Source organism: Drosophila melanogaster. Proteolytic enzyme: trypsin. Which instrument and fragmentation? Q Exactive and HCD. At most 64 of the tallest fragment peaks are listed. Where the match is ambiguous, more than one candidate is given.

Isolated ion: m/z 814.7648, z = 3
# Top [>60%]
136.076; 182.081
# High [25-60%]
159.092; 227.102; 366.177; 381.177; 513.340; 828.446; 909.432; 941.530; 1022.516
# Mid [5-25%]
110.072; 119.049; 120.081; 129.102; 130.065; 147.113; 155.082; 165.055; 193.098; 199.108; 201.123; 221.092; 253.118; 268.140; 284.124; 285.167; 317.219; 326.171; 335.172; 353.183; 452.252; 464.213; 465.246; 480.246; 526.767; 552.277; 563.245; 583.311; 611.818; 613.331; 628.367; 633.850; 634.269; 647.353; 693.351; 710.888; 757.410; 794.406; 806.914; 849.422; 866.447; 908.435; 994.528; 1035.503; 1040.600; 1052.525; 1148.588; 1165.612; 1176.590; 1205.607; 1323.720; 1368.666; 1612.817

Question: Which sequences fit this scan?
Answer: DLHVSLEDLPGPEVLAEDPVGLK
Probability: 99%

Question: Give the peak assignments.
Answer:
- 147.113: y1+
- 317.219: y3+
- 513.340: y5+
- 628.367: y6+
- 757.410: y7+
- 828.446: y8+
- 941.530: y9+
- 1040.600: y10+
- 633.850: y12++
- 1323.720: y13+
- 710.888: y14++
- 366.177: b3+
- 465.246: b4+
- 552.277: b5+
- 794.406: b7+
- 909.432: b8+
- 1022.516: b9+
- 1176.590: b11+
- 1148.588: b22++
- 129.102: y1-H2O+
- 647.353: b6-H2O+
- 201.123: a2+
- 155.082: internal PG
- 199.108: internal PE-CO
- 227.102: internal PE
- 284.124: internal GPE
- 326.171: internal DLP
- 381.177: internal PGPE
- 480.246: internal PGPEV
- 110.072: Imm-H

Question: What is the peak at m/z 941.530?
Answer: m/z 941.530 = y9+; the last 9 residues (LAEDPVGLK), charge 1+.

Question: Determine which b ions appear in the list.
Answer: b3, b4, b5, b7, b8, b9, b11 and b22.

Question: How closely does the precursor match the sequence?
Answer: The m/z should be 814.7636 in theory, so the error is +1.5 ppm.